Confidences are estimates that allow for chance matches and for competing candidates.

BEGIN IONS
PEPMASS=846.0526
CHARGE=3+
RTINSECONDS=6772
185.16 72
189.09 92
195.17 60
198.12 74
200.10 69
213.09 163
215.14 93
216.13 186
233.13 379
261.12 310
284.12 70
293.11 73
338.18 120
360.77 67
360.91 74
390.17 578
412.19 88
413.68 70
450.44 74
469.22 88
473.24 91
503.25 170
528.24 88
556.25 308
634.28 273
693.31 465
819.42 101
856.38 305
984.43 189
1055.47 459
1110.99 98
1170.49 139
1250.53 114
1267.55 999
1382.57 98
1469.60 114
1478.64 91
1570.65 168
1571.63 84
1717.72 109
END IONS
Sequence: TSKPYEIFTSDPDAQYHSMYR
Probability correct: 99%
Chemical formula: C113H162N28O37S
Calculated monoisotopic mass: 2535.1376 Da
Mass error: -0.7 ppm
Matched intensity: 88%
Cleavages seen: 14 of 20
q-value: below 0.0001
Protein: 3-isopropylmalate dehydratase, large subunit, putative (CT0614, Q8KER8)
Location: 247-267
Protein's organism: Chlorobaculum tepidum
Precursor neutral mass: 2535.136 Da
Order not fixed by the main ion series: T1-S2, K3-I7, Y20-R21
Labelled peaks: b2 189.09, internal-SK-H2O 198.12, internal-AQ 200.10, internal-DP 213.09, internal-SK 216.13, internal-PY-CO 233.13, internal-PY 261.12, internal-PDA 284.12, internal-YE 293.11, y2 338.18, internal-PYE 390.17, internal-PDAQ 412.19, y3 469.22, internal-PYEI 503.25, y8^2 528.24, y4 556.25, y10^2 634.28, y5 693.31, b7 819.42, y6 856.38, y7 984.43, y8 1055.47, y9 1170.49, y10-NH3 1250.53, y10 1267.55, y11 1382.57, y12 1469.60, y13 1570.65, y14 1717.72

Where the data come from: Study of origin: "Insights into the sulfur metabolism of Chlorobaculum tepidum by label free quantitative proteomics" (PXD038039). This one is from Chlorobaculum tepidum TLS. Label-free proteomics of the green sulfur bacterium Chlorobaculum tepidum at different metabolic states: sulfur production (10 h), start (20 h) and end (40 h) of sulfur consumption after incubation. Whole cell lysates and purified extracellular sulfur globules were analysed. Experimental condition: material: whole cell lysate; time: 40 hours post incubation. Enzyme: trypsin. The spectra were recorded with HCD fragmentation.